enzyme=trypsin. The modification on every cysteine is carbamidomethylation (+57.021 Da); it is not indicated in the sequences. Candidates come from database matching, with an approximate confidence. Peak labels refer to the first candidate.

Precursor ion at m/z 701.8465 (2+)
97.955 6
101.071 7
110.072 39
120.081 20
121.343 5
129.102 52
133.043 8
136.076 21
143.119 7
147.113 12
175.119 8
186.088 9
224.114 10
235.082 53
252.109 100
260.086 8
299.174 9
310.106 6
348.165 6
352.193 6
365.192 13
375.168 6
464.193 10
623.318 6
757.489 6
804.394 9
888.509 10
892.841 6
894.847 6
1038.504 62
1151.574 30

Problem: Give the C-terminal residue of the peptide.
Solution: That is arginine (R).

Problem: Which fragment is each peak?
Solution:
mz,ion
175.119,y1
464.193,y3
1038.504,y8
252.109,b2
365.192,b3
235.082,b2-17
348.165,b3-17
224.114,a2
110.072,Imm-H
120.081,Imm-F
133.043,Imm-C(cam)

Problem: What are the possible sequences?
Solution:
1. NHLSFNLLCER, probability 0.99

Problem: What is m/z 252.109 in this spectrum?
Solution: Peak at m/z 252.109, assigned b2: the first 2 residues (NH), charge 1+.

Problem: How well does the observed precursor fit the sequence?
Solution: That is an error of -2.8 ppm, since the calculated m/z is 701.8484.

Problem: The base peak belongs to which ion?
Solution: m/z 252.109 represents b2, namely the first 2 residues (NH), charge 1+.

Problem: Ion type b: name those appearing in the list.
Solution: b2 and b3.